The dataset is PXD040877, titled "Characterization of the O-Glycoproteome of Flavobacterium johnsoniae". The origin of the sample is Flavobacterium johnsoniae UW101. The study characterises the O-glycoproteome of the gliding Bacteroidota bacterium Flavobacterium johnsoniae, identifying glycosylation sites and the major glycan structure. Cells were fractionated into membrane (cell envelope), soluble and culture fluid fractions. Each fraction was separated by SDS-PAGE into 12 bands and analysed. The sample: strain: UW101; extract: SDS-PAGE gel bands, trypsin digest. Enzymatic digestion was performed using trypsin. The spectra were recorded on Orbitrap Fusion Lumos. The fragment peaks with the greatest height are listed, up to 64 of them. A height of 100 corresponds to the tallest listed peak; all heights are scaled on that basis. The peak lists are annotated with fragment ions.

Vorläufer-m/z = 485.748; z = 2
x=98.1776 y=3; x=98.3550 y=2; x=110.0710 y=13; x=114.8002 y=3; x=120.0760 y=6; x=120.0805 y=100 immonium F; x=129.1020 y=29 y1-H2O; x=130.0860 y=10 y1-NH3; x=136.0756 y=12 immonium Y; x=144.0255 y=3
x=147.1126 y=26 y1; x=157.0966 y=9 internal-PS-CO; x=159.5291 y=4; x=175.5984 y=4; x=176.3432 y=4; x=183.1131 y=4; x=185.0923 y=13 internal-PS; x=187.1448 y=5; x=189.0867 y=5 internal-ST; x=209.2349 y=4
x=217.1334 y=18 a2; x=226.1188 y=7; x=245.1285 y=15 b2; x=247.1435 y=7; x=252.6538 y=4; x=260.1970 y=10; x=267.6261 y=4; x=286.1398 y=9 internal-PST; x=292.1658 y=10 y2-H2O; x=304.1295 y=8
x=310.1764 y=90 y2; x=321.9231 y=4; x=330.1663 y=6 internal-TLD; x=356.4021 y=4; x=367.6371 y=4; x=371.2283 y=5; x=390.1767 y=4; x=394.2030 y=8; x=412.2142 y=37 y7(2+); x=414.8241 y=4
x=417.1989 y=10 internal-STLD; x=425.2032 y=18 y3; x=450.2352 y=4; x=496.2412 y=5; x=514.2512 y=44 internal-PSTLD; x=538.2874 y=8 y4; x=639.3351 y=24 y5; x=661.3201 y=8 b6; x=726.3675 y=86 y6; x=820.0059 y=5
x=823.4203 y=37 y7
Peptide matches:
* FPSTLDYK - secure, 99%
Elemental formula: C46H67N9O14
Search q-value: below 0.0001
Source protein: Hypothetical lipoprotein (Fjoh_3180, A5FF18)
Position in protein: 65-72
Neutral mass: 969.481 Da
Order taken from the database: none